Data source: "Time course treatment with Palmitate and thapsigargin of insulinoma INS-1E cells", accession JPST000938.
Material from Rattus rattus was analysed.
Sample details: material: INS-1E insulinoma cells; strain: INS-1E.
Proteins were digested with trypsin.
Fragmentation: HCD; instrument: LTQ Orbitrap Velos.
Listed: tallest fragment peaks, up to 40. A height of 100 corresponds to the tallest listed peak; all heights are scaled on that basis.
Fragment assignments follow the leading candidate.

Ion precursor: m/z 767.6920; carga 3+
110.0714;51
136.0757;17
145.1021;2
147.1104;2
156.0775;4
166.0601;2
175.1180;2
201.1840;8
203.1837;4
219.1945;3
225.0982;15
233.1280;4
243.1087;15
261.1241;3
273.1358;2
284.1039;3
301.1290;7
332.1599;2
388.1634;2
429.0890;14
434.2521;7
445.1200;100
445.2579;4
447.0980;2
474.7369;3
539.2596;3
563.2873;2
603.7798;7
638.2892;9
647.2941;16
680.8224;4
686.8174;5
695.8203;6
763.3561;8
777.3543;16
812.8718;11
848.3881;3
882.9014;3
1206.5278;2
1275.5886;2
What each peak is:
110.0714	immonium H
136.0757	immonium Y
777.3543	b(10)++
647.2941	b(8)++
225.0982	y(2)-H2O
243.1087	y(2)
812.8718	b(11)++
638.2892	b(8)-H2O++
301.1290	int(YH)
434.2521	b(1)
603.7798	b(7)++
695.8203	b(9)++
686.8174	b(9)-H2O++
233.1280	int(PY-CO)
261.1241	int(PY)
474.7369	b(5)++
848.3881	b(12)++
882.9014	b(13)-H2O++
539.2596	b(6)++
388.1634	y(3)-H2O
1275.5886	b(8)-H2O
273.1358	int(YH-CO)
332.1599	int(PYA)
563.2873	b(2)
Plausible peptides: {"[iTRAQ8plex]-EENRDEESPYAASLYHS": 0.99}
Formula: C91[13C]7H145N26[15N]O37; Share of listed intensity explained: 57%; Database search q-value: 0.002; Protein match: LysM and putative peptidoglycan-binding domain-containing protein 2 (Lysmd2, A0A8J8XSR6); Precursor neutral mass: 2300.054 Da